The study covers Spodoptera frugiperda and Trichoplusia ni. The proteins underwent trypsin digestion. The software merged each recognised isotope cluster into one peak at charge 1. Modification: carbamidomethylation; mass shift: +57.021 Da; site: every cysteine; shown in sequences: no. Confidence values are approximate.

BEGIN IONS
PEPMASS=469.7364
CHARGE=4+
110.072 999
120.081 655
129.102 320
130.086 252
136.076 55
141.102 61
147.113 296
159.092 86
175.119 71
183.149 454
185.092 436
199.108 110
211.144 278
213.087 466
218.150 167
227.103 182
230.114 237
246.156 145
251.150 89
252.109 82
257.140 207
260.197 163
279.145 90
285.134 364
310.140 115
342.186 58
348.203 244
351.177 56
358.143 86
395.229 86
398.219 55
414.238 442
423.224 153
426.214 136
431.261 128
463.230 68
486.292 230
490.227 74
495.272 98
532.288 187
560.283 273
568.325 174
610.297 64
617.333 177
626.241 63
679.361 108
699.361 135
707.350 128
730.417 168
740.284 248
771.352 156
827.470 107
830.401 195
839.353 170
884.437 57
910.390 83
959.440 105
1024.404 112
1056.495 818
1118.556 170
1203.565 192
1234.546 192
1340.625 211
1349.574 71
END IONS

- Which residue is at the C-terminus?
  Lysine, written K.

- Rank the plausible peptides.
  - IPDPIHFPEMMHNVAK [99%]

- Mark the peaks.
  {"immonium H": 110.072, "y9": 1056.495, "immonium F": 120.081, "int. PD": 213.087, "a2": 183.149, "y4-17": 414.238, "int. PD-28": 185.092, "int. HF": 285.134, "y1-18": 129.102, "y1": 147.113, "b2": 211.144, "int. PDPIH": 560.283, "y1-17": 130.086, "int. PEMMHN": 740.284, "int. PIH": 348.203, "y11": 1340.625, "int. HF-28": 257.140, "y7": 830.401, "y10": 1203.565, "int. PE": 227.103, "y5": 568.325, "y2": 218.150, "b13-18^2": 771.352, "b4": 423.224, "y6": 699.361, "y4": 431.261, "int. PDPIHF": 707.350, "int. PDP": 310.140, "int. PE-28": 199.108, "y8": 959.440, "int. PIHF": 495.272, "int. IH": 251.150, "a4": 395.229, "int. PEM": 358.143, "int. HN": 252.109, "int. DPIH": 463.230, "int. PEMMH": 626.241, "int. HNV": 351.177, "int. IHF": 398.219}

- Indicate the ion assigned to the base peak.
  The ion immonium H accounts for m/z 110.072: the immonium ion of histidine.

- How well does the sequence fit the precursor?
  Referenced to the computed m/z of 469.7366, the error is -0.3 ppm.

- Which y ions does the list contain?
  y1, y2, y4, y5, y6, y7, y8, y9, y10 and y11.

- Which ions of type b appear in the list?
  b2 and b4.